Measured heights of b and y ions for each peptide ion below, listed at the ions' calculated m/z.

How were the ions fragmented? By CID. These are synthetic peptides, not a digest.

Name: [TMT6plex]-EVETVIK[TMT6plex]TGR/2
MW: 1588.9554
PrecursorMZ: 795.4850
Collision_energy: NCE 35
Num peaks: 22
333.188 10 y(3)
359.213 70 b(1)
458.281 40 b(2)
502.327 22 y(7)++
566.848 5 y(8)++
587.324 77 b(3)
616.382 80 y(9)++
629.395 32 b(7)++
679.918 20 b(8)++
688.371 43 b(4)
690.446 38 y(4)
708.429 60 b(9)++
787.440 32 b(5)
803.530 43 y(5)
900.524 32 b(6)
902.598 32 y(6)
1003.646 100 y(7)
1132.689 80 y(8)
1231.757 83 y(9)
1257.782 12 b(7)
1358.830 5 b(8)
1415.851 30 b(9)

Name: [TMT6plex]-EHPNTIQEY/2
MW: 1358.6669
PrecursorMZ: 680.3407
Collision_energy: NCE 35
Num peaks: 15
354.187 3 b(4)++
359.213 2 b(1)
404.711 6 b(5)++
439.182 10 y(3)
461.253 9 b(6)++
496.272 27 b(2)
525.282 39 b(7)++
552.266 2 y(4)
589.804 100 b(8)++
653.314 5 y(5)
707.367 5 b(4)
808.415 5 b(5)
864.410 13 y(7)
921.499 35 b(6)
1049.558 6 b(7)

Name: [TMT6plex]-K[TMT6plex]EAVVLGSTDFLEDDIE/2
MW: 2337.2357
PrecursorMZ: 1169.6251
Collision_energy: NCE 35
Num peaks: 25
587.428 3 b(1)
620.241 1 y(5)
621.895 2 b(8)++
672.419 1 b(9)++
716.471 5 b(2)
729.932 36 b(10)++
733.325 2 y(6)
787.508 5 b(3)
803.466 16 b(11)++
860.008 9 b(12)++
880.393 1 y(7)
886.576 14 b(4)
924.530 16 b(13)++
982.043 17 b(14)++
985.645 18 b(5)
1039.557 100 b(15)++
1096.468 29 y(9)
1098.729 16 b(6)
1240.522 1 y(11)
1242.782 3 b(8)
1343.830 2 b(9)
1353.606 2 y(12)
1458.857 10 b(10)
1605.925 3 b(11)
1719.009 2 b(12)

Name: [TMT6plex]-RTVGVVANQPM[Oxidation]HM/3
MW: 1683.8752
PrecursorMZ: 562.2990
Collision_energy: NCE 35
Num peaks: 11
287.117 12 y(2)
421.276 12 b(6)++
456.795 12 b(7)++
487.319 6 b(2)
513.817 24 b(8)++
521.744 18 y(9)++
531.205 100 y(4)
577.846 59 b(9)++
626.372 12 b(10)++
699.890 76 b(11)++
768.419 6 b(12)++

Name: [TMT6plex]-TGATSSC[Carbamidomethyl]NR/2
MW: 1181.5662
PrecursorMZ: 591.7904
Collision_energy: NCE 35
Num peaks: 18
175.119 5 y(1)
289.162 12 y(2)
312.132 1 y(5)++
331.218 28 b(1)
388.239 17 b(2)
398.174 4 y(7)++
449.193 4 y(3)
459.276 45 b(3)
536.225 9 y(4)
560.324 97 b(4)
623.257 20 y(5)
647.356 40 b(5)
724.304 35 y(6)
734.388 45 b(6)
795.341 19 y(7)
852.363 100 y(8)
894.419 37 b(7)
1008.462 42 b(8)

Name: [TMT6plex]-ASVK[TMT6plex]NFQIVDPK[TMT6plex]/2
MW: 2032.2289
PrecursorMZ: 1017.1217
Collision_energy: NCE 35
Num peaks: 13
376.276 4 y(1)
473.328 64 y(2)
588.355 2 y(3)
617.371 1 b(7)++
780.961 13 b(10)++
844.566 3 b(4)
867.022 1 y(11)++
958.609 2 b(5)
1105.677 1 b(6)
1233.736 3 b(7)
1346.820 4 b(8)
1445.888 7 b(9)
1560.915 100 b(10)

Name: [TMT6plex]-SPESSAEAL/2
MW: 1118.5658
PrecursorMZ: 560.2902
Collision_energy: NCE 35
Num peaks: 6
203.139 30 y(2)
543.298 50 b(3)
717.362 10 b(5)
788.399 30 b(6)
917.441 100 b(7)
988.478 20 b(8)

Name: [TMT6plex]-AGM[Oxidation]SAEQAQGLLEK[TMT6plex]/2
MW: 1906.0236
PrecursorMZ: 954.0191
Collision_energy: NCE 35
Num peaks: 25
301.207 12 b(1)
358.229 10 b(2)
376.276 82 y(1)
505.318 67 y(2)
592.296 9 b(4)
618.402 76 y(3)
663.333 15 b(5)
731.486 19 y(4)
788.508 100 y(5)
792.376 54 b(6)
803.919 4 y(13)++
916.567 49 y(6)
920.435 34 b(7)
987.604 64 y(7)
991.472 32 b(8)
1115.662 69 y(8)
1119.530 40 b(9)
1176.552 12 b(10)
1244.705 38 y(9)
1289.636 38 b(11)
1315.742 34 y(10)
1402.774 62 y(11)
1531.762 53 b(13)
1549.809 11 y(12)
1606.831 19 y(13)

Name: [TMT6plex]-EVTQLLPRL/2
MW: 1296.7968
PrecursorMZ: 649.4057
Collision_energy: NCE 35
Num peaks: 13
359.213 38 b(1)
385.256 25 y(3)
458.281 19 b(2)
498.340 19 y(4)
559.329 12 b(3)
583.858 69 b(8)++
611.424 12 y(5)
687.387 38 b(4)
739.482 12 y(6)
800.472 69 b(5)
840.530 38 y(7)
913.556 100 b(6)
939.599 44 y(8)

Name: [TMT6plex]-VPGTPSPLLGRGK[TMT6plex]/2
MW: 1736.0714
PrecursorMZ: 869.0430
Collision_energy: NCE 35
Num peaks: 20
329.239 28 b(1)
433.297 2 y(2)
483.313 2 b(3)
577.366 4 y(9)++
584.361 7 b(4)
627.890 2 y(10)++
646.420 3 y(4)
652.898 2 b(11)++
704.927 87 y(12)++
759.504 2 y(5)
768.445 3 b(6)
969.641 3 y(7)
978.582 1 b(8)
1056.673 1 y(8)
1091.666 2 b(9)
1153.725 19 y(9)
1254.773 2 y(10)
1304.789 1 b(11)
1311.795 2 y(11)
1408.847 100 y(12)